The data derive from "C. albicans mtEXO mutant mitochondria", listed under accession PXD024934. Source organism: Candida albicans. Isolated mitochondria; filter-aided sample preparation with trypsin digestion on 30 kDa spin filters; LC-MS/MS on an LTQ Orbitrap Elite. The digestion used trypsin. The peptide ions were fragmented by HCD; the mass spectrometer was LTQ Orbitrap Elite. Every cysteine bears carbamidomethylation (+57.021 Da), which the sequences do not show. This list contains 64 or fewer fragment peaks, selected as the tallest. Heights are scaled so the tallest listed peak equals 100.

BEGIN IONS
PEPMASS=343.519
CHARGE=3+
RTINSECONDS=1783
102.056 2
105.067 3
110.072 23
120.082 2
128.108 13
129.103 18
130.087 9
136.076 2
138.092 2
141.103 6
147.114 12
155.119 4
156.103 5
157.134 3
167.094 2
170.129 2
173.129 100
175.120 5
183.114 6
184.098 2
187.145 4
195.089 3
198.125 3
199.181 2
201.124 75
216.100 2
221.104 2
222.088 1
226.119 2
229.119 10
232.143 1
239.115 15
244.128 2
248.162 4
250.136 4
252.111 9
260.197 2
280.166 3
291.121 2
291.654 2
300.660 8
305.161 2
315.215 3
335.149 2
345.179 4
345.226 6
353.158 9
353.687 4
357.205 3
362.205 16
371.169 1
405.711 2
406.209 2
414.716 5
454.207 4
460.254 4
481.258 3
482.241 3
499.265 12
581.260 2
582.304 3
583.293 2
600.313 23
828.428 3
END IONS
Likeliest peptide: SIDLTHNTK
Confidence: confident
Backbone bonds with an ion: 7 of 8 | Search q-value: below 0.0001 | Protein: NADH-cytochrome b5 reductase 2 (MCR1, Q59M70) | Observed mass: 1027.535 Da | Stretches of unproven order: S1-I2
Fragment matches:
- 110.072: immonium H
- 129.103: y1-H2O
- 130.087: y1-NH3
- 147.114: y1
- 173.129: a2
- 183.114: b2-H2O
- 201.124: b2
- 216.100: int(NT)
- 221.104: int(TH-H2O)
- 229.119: int(ID)
- 239.115: int(TH)
- 248.162: y2
- 250.136: y4++
- 252.111: int(HN)
- 291.654: y5-H2O++
- 300.660: y5++
- 335.149: int(THN-H2O)
- 345.179: y3-NH3
- 353.158: int(THN)
- 357.205: y6++
- 362.205: y3
- 405.711: y7-H2O++
- 406.209: y7-H2O++ M+1
- 414.716: y7++
- 454.207: int(THNT)
- 481.258: y4-H2O
- 482.241: y4-NH3
- 499.265: y4
- 582.304: y5-H2O
- 583.293: y5-NH3
- 600.313: y5
- 828.428: y7